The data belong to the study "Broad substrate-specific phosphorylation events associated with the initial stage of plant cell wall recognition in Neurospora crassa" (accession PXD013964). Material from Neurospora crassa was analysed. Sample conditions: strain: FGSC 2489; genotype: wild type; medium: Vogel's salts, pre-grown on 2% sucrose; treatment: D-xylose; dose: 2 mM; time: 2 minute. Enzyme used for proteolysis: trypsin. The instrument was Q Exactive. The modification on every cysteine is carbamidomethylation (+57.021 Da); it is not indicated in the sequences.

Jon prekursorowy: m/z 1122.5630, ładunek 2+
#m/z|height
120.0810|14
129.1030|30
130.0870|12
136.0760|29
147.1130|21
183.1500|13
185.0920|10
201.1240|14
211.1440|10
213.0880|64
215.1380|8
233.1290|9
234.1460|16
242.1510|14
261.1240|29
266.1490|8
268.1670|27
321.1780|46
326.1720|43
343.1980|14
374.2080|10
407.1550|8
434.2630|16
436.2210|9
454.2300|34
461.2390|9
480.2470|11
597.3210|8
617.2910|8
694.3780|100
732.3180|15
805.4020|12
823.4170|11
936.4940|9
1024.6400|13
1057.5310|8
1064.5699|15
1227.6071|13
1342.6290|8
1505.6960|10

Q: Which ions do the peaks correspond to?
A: 694.3780 y6 | 213.0880 int. PD | 321.1780 y3 | 326.1720 int. LPD | 454.2300 int. PDLQ | 129.1030 y1-18 | 136.0760 immonium Y | 261.1240 int. PY | 268.1670 b3-18 | 147.1130 y1 | 434.2630 y4 | 234.1460 y2 | 1064.5699 y10 | 732.3180 int. PDLQYD | 201.1240 int. IS | 242.1510 int. LQ | 183.1500 int. LP-28 | 1227.6071 y11 | 805.4020 y7-18 | 130.0870 y1-17 | 823.4170 y7 | 480.2470 b5-18 | 374.2080 int. PYI | 185.0920 int. PD-28 | 1505.6960 y13 | 211.1440 int. LP | 461.2390 int. PYIS | 233.1290 int. PY-28 | 936.4940 y8 | 1342.6290 y12 | 407.1550 int. QYD | 617.2910 int. PDLQY | 215.1380 int. TL | 597.3210 y5

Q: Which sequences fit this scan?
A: ATLPDLQYDYGALEPYISSK 0.99